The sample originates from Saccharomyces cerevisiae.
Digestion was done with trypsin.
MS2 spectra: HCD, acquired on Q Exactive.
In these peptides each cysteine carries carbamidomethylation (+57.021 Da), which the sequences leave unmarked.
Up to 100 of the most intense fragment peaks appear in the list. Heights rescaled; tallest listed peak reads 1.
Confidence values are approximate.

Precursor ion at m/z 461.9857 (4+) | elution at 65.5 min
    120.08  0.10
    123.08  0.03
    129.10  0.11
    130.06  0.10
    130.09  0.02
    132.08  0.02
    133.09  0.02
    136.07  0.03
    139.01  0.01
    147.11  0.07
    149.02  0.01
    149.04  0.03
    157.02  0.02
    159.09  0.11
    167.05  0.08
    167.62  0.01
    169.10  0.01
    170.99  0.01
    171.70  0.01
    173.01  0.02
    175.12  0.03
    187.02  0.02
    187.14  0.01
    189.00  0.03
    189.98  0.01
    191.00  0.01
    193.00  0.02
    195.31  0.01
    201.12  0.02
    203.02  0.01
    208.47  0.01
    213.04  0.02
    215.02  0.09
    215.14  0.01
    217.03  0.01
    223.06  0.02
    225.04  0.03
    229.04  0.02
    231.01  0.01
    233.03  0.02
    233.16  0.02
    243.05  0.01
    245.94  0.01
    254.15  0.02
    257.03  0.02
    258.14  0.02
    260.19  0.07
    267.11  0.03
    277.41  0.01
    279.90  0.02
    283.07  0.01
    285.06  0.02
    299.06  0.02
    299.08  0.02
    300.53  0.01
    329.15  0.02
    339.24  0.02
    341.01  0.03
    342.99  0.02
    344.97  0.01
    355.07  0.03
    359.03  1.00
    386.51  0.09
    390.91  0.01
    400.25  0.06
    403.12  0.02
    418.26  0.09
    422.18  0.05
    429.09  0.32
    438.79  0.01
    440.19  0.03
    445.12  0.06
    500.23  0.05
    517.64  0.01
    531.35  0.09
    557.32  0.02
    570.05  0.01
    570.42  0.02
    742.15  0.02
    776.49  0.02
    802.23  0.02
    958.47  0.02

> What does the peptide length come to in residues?
Number of residues: 15.

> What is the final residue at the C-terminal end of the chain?
The residue is lysine (K).

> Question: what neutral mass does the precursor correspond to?
With 1.00728 as the proton mass, (m/z − 1.00728) × 4 = 1843.914 Da.

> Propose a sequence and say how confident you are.
HEKFDINDWEIGTIK [firm, 99%]

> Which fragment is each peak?
- 147.11: y1
- 260.19: y2
- 418.26: y4
- 531.35: y5
- 267.11: b2
- 329.15: b5++
- 500.23: b8++
- 129.10: y1-H2O
- 130.09: y1-NH3
- 400.25: y4-H2O
- 201.12: y4-NH3++
- 120.08: imm(F)
- 159.09: imm(W)

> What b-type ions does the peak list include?
b2, b5 and b8.

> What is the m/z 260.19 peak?
m/z 260.19 is assigned as y2, that is, the last 2 residues (IK), charge 1+.